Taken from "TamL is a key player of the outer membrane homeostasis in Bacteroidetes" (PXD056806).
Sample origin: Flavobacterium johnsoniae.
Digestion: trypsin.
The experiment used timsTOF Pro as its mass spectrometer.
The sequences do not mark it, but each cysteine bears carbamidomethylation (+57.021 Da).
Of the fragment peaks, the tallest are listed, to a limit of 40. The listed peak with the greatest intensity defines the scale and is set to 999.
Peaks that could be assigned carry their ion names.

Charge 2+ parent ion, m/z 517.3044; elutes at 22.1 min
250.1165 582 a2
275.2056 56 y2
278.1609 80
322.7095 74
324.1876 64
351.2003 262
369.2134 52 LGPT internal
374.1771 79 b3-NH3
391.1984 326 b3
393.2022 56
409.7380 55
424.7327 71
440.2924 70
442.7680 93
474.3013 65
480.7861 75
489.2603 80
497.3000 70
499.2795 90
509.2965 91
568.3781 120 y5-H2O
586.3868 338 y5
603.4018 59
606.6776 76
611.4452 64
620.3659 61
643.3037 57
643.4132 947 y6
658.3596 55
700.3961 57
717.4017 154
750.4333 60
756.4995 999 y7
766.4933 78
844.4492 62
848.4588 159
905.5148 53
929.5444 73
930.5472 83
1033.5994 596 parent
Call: NYLGPTLKK
Certainty: 0.99
Modifications: none
Molecular formula: C48H80N12O13
Calculated mass: 1032.5968 Da
Error: -2.4 ppm
Intensity explained: 63%
Bonds covered: 4 of 8
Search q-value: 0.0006
Protein: Glucosylceramidase (SAMN05444388_101372, A0A1M5GE51)
Organism: Flavobacterium johnsoniae
Order not fixed by the main ion series: N1-Y2, P5-L7